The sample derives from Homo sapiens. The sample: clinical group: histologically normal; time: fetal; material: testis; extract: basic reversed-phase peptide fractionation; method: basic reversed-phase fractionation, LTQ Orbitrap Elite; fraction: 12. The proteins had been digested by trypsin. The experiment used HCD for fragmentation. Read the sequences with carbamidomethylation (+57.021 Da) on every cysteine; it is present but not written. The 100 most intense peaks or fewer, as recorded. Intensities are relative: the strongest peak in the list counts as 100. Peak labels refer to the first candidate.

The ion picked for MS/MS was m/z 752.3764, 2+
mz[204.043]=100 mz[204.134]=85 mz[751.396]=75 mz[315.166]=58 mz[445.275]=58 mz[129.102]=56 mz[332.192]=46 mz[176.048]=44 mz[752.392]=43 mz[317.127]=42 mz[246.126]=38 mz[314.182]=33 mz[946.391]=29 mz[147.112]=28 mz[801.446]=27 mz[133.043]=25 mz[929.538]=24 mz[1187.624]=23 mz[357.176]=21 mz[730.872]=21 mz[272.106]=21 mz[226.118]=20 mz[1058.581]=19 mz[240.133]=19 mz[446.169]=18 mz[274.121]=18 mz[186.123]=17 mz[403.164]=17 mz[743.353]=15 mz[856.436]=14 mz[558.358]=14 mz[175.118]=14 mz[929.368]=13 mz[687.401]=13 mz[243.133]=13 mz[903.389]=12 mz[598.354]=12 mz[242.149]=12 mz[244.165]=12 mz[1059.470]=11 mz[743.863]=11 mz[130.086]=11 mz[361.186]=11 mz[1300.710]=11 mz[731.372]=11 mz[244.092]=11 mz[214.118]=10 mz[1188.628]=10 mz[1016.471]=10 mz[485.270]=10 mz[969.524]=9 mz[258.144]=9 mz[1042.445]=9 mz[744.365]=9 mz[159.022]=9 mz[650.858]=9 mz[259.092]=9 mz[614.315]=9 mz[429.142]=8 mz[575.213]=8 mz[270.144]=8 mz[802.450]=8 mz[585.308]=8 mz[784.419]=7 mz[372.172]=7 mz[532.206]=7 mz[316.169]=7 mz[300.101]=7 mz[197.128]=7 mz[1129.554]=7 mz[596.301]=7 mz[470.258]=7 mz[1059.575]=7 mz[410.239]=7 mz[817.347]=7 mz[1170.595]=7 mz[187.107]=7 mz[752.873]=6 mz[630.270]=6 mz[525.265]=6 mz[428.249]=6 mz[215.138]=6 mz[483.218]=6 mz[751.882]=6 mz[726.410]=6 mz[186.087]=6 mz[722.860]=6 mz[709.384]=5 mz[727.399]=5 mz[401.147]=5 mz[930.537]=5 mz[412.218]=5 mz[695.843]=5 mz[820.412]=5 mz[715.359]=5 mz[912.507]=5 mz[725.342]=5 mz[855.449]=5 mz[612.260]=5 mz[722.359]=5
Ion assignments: y1 147.11; y2 204.13; y3 332.19; y4 445.28; y5 558.36; y6 687.40; y7 801.45; y8 929.54; y9 1058.58; y10 1187.62; y11 1300.71; y11(2+) 650.86; b1 204.04; b2 317.13; b3 446.17; b4 575.21; b6 817.35; b7 946.39; b8 1059.47; y1-18 129.10; y1-17 130.09; y2-18 186.12; y2-17 187.11; y3-18 314.18; y3-17 315.17; y4-17 428.25; y7-17 784.42; y8-17 912.51; y10-17 1170.60; y10-18(2+) 585.31; b7-17 929.37; b8-17 1042.45; a1 176.05; internal-QG 186.09; internal-LE-28 215.14; internal-EK-18 240.13; internal-LQ 242.15; internal-LE 243.13; internal-NE 244.09; internal-EK 258.14; internal-EE 259.09; internal-NEI 357.18; internal-LEE 372.17; internal-NEIL 470.26; internal-KNEI 485.27; imm. C(cam) 133.04; y3-17 13C 316.17; y7 13C 802.45; y8 13C 930.54; y9 13C 1059.58; y10 13C 1188.63
Peptide candidates:
* (carb)-CLEEKNEILQGK	almost certain, 99%
Elemental formula: C62H106N18O23S
Cleavages seen: 11 of 11
Protein's organism: Homo sapiens
Observed mass: 1502.738 Da
Residues the ladder does not order: none